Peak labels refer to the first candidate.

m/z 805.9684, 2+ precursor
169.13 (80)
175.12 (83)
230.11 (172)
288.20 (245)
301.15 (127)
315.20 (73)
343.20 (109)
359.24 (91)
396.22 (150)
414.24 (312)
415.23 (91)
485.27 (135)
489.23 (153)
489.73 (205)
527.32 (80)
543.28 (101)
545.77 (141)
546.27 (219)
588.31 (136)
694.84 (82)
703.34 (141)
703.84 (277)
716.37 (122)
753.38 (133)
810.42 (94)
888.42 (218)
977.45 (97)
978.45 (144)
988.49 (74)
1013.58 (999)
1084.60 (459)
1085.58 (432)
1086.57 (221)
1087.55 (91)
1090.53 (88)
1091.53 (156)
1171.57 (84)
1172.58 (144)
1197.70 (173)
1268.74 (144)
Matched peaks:
175.12  y1
230.11  b3
288.20  y2
315.20  a4
343.20  b4
396.22  b5-H2O
414.24  b5
527.32  b6
1013.58  y9
1084.60  y10
1197.70  y11
1268.74  y12
Putative peptide: SAAIAIAPGPFVIDIR
Match probability: 0.90
Alternatives: none in contention
Chemical formula: C75H123N19O20
Calculated mass: 1609.9192 Da
Precursor mass error: +1.9 ppm
Bonds covered: 7 of 15
Protein: Anti-sigma factor antagonist (Rv1904, O07728)
Residues: 62-77
Organism: Mycobacterium tuberculosis
Likely also present: RHPDLDENLISDVILGC[Carbamidomethyl]VSPVGDQGGDIAR (4+, m/z 805.15): y3 359.24, y6 588.31, y7 716.37, y9 888.42, b8 977.45, b9 1090.53, y12 1171.57

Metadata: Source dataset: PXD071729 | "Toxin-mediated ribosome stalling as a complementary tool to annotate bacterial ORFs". Organism: Mycobacterium tuberculosis H37Rv. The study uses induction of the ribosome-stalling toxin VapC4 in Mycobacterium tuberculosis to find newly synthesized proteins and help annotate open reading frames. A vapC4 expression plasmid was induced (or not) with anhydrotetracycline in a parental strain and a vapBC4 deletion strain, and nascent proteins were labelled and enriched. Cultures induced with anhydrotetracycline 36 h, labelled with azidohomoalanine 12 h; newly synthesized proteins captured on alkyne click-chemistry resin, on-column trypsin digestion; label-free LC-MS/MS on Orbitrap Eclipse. The enzyme used for digestion was trypsin. For these measurements the instrument was Orbitrap Eclipse.